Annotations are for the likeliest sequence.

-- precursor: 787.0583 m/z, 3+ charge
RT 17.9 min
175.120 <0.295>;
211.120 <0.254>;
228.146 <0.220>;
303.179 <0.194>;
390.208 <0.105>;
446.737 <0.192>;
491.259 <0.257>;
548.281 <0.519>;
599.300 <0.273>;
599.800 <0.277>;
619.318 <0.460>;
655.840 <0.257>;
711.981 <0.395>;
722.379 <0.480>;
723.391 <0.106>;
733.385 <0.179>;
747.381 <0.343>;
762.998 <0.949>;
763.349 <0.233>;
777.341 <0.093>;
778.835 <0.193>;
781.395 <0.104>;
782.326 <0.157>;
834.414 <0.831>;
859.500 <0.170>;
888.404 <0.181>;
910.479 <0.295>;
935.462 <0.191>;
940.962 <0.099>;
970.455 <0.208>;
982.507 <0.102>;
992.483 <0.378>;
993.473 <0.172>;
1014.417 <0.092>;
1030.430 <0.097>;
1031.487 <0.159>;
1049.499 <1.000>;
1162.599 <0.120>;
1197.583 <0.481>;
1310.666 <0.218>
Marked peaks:
| m/z | ion |
|---|---|
| 175.120 | y1 |
| 303.179 | y2 |
| 390.208 | y3 |
| 491.259 | y4 |
| 548.281 | y5 |
| 619.318 | y6 |
| 747.381 | y7 |
| 834.414 | y8 |
| 935.462 | y9 |
| 992.483 | y10 |
| 1049.499 | y11 |
| 1162.599 | y12 |
| 910.479 | b9 |
| 1197.583 | b12 |
| 599.300 | b12^2 |
| 1310.666 | b13 |
| 655.840 | b13^2 |
| 1031.487 | y11-18 |
| 446.737 | b9-18^2 |
| 781.395 | prec-17^3 |
| 599.800 | b12^2 M+1 |
Peptide call: (+42.01)-ARPPSGSSKATDLGGTSQAGTSQR, 60% or ARPPSGSSK(+42.01)ATDLGGTSQAGTSQR, 40%
The doubt is over which residue is modified.
From protein: Zinc finger CCCH-type antiviral protein 1 (ZC3HAV1, Q7Z2W4)
Organism: Homo sapiens

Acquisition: Species sampled: Homo sapiens. The sample: run type: fraction series; strain: Jurkat; material: cell lysate; extract: ubiquitinated peptides (COFRADIC enrichment); method: Q Exactive. Digestion of the proteins employed trypsin. Fragmentation by HCD.